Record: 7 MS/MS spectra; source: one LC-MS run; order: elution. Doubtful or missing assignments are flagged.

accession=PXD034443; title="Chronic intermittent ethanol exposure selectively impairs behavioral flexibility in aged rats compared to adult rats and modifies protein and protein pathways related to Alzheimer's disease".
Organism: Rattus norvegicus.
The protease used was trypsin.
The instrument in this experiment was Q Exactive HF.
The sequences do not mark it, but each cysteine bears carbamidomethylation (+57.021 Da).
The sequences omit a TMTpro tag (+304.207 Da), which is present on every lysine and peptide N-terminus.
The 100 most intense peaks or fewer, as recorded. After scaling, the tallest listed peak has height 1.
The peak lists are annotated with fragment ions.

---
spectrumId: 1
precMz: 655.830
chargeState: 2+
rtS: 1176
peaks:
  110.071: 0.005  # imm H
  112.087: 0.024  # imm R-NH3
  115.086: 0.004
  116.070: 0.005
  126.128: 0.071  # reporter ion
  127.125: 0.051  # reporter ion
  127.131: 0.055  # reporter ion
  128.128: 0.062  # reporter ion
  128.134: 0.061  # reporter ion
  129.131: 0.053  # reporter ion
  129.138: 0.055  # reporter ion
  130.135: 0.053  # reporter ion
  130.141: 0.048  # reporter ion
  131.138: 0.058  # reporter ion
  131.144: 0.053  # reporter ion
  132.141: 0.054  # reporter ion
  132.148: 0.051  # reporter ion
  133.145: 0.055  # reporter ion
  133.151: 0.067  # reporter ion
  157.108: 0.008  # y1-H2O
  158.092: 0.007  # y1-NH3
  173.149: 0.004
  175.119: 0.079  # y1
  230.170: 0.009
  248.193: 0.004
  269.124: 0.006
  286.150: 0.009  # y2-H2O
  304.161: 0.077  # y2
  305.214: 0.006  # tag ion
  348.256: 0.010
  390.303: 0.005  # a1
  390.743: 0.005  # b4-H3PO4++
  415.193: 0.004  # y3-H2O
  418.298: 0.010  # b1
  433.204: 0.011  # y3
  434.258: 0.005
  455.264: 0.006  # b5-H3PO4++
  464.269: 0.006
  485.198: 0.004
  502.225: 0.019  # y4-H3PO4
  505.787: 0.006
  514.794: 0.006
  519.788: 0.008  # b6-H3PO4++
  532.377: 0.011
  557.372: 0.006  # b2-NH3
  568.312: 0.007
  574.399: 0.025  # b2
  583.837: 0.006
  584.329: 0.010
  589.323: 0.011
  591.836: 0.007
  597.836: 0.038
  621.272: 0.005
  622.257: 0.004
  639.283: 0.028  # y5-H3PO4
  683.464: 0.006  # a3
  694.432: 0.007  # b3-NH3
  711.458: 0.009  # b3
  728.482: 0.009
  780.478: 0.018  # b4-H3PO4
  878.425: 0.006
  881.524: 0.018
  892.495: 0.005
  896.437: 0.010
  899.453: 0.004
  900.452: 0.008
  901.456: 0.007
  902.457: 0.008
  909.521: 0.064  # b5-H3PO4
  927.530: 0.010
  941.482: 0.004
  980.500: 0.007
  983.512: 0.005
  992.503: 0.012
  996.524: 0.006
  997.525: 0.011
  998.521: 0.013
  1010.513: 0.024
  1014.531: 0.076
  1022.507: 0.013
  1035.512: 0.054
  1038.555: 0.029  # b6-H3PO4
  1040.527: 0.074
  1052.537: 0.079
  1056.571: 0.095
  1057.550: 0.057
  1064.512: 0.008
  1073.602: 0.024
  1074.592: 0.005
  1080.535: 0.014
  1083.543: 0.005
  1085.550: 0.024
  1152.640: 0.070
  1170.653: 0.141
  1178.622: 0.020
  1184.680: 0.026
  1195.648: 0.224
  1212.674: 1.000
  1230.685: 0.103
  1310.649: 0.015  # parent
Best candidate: IRHS[+79.9663]EER
Reliability: good, 90%

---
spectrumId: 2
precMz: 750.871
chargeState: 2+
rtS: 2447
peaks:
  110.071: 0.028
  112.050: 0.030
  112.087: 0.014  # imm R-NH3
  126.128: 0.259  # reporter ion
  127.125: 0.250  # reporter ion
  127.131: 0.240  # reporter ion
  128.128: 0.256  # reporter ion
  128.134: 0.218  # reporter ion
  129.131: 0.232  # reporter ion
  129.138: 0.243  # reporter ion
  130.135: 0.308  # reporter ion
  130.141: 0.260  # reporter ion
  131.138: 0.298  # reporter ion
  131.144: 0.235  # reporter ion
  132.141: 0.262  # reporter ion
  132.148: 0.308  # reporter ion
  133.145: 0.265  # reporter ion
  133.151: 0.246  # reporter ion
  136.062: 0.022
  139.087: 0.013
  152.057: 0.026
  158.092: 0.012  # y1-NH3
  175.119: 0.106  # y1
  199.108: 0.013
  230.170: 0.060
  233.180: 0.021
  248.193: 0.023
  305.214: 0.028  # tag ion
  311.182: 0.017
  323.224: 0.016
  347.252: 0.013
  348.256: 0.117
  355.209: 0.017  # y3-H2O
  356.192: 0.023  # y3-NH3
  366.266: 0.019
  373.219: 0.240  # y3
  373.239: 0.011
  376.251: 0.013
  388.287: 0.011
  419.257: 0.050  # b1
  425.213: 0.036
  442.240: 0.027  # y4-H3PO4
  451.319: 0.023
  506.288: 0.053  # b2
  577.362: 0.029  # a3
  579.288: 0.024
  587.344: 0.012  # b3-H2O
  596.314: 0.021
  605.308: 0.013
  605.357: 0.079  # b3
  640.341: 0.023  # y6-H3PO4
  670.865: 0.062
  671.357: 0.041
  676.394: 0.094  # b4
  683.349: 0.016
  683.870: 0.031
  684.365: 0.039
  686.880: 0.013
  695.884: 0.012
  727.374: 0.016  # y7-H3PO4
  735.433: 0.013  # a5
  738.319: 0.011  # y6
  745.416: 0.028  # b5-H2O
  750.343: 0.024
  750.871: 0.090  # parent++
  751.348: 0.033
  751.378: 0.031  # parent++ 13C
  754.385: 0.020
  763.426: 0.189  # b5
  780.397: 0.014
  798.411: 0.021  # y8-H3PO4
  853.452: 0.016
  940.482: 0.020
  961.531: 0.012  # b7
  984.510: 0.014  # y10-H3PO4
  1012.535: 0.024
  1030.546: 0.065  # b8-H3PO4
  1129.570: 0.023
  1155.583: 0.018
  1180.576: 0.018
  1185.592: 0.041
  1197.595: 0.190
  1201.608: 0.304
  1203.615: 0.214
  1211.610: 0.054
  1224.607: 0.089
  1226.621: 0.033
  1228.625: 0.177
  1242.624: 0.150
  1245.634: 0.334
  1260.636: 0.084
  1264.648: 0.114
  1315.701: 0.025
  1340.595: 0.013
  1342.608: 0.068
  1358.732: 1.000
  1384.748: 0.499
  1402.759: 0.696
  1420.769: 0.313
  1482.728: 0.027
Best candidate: NSVASPTS[+79.9663]PTR
Reliability: firm, 99%

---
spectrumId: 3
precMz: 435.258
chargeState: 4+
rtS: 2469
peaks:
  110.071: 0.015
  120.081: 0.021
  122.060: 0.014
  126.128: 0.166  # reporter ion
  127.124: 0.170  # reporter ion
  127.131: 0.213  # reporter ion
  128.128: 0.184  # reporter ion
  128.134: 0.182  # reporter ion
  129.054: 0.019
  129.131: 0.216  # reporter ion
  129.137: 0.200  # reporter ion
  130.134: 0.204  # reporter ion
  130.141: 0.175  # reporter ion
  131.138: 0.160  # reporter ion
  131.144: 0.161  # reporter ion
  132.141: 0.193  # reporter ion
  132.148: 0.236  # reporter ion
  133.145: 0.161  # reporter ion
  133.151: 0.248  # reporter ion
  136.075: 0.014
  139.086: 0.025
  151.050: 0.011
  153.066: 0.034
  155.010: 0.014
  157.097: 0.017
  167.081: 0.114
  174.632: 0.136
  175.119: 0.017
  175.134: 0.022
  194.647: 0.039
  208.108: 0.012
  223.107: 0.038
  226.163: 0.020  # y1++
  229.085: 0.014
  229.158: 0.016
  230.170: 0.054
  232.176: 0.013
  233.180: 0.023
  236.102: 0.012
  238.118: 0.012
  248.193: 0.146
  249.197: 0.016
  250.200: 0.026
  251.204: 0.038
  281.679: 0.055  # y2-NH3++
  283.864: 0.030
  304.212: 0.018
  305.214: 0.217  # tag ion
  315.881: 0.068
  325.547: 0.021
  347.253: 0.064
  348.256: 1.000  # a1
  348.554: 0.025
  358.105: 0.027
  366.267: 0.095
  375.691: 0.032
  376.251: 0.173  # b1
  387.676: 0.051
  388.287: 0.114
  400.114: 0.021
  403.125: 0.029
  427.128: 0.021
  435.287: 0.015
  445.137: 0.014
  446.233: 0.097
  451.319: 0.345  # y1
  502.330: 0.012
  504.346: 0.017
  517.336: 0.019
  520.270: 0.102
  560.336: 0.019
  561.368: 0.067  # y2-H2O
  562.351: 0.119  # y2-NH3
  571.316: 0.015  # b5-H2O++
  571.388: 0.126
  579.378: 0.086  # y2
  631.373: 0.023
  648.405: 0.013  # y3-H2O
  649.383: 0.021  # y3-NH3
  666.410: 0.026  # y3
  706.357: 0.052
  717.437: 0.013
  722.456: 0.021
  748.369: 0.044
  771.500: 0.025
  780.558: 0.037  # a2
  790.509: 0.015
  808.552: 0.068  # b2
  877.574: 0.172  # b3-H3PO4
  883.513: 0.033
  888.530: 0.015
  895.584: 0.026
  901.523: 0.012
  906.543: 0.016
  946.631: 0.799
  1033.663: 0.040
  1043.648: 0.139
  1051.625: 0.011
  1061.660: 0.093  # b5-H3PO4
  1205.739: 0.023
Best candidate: AKS[+79.9663]PSQK
Reliability: good, 90%
Runners-up: AKSPS[+79.9663]QK (speculative, 5%)
These differ only in where the modification sits.

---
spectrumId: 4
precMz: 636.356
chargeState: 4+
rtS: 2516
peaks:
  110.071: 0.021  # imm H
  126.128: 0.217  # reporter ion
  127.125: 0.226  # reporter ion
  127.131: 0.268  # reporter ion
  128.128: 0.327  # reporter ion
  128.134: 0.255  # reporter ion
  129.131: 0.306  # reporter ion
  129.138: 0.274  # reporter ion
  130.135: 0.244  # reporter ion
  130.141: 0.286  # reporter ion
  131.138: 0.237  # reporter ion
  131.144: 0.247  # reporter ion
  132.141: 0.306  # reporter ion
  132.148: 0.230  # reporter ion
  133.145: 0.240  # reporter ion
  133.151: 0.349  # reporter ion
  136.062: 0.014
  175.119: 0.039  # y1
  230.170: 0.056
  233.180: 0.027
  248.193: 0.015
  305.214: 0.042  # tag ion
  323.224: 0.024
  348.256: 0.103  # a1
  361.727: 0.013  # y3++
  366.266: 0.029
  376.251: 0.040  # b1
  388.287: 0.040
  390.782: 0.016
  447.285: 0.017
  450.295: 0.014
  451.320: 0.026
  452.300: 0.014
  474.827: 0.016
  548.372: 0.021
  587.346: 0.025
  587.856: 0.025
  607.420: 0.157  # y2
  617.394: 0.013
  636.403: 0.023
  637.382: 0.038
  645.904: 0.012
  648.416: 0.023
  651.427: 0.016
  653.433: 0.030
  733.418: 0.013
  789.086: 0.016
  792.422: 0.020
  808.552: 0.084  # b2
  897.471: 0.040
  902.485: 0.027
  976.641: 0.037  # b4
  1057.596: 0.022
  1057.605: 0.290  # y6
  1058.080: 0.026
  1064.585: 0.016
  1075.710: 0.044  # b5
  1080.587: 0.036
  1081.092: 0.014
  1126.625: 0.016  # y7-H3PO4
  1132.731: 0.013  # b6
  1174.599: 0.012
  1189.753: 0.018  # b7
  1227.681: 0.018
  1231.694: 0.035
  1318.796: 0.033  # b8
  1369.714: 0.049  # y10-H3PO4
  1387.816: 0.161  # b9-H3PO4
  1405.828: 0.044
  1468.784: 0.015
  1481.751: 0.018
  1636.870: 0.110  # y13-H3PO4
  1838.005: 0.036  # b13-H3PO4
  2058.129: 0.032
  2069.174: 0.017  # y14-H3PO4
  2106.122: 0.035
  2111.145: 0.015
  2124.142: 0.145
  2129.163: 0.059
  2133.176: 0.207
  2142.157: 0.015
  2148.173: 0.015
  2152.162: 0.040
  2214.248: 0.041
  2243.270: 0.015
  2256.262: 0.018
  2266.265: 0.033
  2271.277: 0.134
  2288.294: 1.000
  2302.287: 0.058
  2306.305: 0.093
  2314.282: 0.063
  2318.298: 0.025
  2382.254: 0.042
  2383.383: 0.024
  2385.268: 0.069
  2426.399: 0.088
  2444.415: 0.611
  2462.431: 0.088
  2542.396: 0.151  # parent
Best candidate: AKPAVGGES[+79.9663]PHTDKR
Reliability: firm, 99%

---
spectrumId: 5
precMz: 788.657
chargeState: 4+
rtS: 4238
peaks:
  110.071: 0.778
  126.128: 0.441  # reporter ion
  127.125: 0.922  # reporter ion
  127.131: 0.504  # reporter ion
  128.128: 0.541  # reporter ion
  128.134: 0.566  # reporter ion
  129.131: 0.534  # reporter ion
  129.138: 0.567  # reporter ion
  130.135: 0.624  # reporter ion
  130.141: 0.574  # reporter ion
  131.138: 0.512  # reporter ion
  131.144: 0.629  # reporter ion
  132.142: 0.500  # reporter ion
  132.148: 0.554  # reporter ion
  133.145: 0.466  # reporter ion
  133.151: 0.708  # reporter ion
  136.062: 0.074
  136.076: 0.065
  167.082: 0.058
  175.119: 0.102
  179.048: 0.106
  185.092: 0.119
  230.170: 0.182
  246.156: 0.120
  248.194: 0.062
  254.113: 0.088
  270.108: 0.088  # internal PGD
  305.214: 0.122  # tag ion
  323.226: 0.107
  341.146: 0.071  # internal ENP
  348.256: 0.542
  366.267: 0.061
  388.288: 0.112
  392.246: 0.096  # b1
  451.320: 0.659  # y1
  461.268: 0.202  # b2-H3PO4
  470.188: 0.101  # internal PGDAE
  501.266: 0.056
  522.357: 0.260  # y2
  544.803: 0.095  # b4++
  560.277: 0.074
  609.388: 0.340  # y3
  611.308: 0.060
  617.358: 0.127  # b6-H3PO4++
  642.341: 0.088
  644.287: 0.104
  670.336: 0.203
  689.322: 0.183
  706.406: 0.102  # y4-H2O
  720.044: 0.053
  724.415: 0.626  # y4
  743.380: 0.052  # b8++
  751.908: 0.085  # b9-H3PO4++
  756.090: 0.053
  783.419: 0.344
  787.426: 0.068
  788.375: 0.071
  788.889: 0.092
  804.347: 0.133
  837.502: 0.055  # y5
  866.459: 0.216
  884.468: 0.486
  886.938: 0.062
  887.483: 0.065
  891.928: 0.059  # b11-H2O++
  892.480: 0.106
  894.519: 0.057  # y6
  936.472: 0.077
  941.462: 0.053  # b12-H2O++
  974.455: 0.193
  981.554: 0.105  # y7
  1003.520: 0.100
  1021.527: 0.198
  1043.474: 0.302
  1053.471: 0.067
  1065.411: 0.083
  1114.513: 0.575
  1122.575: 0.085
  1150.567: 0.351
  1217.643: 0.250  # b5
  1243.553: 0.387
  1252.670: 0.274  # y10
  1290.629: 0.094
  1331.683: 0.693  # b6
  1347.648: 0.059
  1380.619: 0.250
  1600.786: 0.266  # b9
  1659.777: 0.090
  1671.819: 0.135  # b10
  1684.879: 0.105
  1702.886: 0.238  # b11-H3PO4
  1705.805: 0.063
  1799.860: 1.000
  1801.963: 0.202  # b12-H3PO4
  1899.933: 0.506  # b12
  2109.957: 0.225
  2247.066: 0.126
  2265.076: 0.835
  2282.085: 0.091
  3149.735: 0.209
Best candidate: SS[+79.9663]PKENPGDAEVPSSSGIDSAK
Reliability: firm, 99%

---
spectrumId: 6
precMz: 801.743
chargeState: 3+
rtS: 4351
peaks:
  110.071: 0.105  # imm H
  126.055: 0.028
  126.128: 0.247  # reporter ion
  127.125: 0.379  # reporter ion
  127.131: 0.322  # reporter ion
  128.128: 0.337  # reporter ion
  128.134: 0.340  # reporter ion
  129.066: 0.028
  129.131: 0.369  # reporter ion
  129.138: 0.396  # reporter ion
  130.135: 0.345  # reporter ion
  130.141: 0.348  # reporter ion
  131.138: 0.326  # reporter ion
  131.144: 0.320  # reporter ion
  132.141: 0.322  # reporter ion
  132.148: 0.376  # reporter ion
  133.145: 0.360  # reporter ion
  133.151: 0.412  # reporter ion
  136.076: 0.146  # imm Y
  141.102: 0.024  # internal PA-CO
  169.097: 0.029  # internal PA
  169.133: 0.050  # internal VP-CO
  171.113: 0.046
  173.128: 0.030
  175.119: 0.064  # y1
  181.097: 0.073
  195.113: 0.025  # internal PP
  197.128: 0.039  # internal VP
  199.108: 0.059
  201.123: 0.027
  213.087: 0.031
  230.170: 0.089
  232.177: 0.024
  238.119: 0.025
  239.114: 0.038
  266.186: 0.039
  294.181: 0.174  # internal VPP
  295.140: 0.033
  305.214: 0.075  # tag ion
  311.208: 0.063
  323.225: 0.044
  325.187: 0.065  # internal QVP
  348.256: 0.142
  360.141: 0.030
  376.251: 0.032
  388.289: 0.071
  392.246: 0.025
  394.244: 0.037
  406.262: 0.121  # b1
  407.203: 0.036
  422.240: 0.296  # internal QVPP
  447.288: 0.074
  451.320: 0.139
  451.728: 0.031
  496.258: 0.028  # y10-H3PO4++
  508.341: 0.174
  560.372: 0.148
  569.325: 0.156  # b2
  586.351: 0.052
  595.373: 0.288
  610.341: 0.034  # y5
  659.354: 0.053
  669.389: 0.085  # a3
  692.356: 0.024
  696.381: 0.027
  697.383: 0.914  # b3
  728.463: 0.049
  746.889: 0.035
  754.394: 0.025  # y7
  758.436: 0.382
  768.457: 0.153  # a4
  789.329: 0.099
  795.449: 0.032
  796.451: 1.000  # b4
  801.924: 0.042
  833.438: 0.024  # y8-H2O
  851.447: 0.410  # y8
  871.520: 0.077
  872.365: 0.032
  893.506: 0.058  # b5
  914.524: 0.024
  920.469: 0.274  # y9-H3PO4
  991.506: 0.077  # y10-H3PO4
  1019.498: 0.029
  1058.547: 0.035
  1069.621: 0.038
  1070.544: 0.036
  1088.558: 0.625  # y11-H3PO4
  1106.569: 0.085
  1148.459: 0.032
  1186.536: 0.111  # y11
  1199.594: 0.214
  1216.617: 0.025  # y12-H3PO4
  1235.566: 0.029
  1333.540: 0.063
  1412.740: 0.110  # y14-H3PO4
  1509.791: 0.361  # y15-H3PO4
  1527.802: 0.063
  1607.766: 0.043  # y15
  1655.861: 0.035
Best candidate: TYQVPPVQPAS[+79.9663]PGSHNALR
Reliability: fair, 65%
Runners-up: TYQVPPVQPAS[+79.9663]PSGHNALR (speculative, 25%)
The order of two neighbouring residues is in doubt.

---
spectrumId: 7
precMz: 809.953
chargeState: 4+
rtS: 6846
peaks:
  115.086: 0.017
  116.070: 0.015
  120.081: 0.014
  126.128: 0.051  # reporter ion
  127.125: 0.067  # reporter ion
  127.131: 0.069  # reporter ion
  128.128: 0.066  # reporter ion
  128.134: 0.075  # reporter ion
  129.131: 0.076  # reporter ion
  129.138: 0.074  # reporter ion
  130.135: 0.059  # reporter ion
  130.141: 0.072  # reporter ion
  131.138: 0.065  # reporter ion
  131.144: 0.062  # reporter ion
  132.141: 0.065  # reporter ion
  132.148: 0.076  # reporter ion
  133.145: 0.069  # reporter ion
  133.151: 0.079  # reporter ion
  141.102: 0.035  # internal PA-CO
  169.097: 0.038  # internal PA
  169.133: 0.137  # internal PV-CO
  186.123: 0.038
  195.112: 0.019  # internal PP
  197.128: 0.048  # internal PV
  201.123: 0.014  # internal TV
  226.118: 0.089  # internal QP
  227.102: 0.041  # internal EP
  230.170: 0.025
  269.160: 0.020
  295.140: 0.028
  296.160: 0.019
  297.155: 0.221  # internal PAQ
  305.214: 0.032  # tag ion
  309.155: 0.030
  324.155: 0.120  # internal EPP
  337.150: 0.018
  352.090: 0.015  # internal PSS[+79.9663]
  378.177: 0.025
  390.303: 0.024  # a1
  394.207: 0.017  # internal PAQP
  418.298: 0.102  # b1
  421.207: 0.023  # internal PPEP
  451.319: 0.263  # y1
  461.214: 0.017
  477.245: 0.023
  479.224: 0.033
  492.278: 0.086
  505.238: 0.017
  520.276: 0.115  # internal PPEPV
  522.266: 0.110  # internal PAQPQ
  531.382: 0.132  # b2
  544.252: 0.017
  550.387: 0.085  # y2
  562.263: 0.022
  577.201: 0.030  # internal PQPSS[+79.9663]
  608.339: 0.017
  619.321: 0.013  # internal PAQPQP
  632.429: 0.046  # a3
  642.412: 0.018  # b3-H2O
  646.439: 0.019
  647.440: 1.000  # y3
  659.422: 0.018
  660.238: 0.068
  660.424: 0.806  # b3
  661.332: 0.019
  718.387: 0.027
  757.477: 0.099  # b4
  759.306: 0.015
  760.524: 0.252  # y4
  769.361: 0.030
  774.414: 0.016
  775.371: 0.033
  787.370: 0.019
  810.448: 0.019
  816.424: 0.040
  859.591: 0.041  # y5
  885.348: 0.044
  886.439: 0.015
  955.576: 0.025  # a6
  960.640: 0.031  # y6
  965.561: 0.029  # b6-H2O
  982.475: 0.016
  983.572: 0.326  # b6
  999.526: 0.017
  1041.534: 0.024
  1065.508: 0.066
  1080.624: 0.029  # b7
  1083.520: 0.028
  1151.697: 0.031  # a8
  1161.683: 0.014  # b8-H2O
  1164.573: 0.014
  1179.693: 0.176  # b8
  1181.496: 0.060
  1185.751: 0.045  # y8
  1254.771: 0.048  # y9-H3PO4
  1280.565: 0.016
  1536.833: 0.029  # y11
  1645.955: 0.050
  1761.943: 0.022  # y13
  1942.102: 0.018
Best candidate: LLEPPEPVPAQPQPSS[+79.9663]PQTVLPVK
Reliability: good, 95%